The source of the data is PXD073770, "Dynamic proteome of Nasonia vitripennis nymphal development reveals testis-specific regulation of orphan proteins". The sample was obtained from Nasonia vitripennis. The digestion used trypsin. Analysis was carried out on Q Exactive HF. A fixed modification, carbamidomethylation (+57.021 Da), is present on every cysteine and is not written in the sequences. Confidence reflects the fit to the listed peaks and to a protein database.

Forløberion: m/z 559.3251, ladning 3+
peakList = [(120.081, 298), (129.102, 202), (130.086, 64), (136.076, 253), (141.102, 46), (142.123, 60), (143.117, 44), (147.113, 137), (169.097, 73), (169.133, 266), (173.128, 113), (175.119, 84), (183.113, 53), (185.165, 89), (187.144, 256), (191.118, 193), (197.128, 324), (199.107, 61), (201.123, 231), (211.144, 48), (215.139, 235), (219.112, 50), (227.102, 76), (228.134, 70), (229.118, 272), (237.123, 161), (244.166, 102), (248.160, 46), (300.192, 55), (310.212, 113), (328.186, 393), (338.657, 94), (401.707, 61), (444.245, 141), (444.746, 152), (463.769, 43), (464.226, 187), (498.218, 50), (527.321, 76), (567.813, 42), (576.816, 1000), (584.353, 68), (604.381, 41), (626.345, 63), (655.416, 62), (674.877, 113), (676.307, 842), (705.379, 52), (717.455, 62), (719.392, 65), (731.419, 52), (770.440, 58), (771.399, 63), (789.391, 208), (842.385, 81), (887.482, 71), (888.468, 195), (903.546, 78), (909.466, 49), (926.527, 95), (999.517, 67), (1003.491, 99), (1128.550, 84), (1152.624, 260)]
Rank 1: LTIPVPEGVDKPVSPK
Conf.: 0.99
Alternatives: none
PTMs: none; Calculated mass: 1674.9556 Da; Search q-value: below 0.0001; Organism: Nasonia vitripennis; Order not fixed by the main ion series: L1-T2, P6-E7, G8-V9, P12-S14
Ions assigned: y1-H2O = 129.10; y1-NH3 = 130.09; y1 = 147.11; a2 = 187.14; b2-H2O = 197.13; b2 = 215.14; y2 = 244.17; b3-H2O = 310.21; y9++ = 463.77; int PEGVD = 498.22; y5 = 527.32; y11-H2O++ = 567.81; y11++ = 576.82; y12++ = 626.35; y6 = 655.42; y13++ = 674.88; y14++ = 731.42; y7 = 770.44; y9 = 926.53; y11 = 1152.62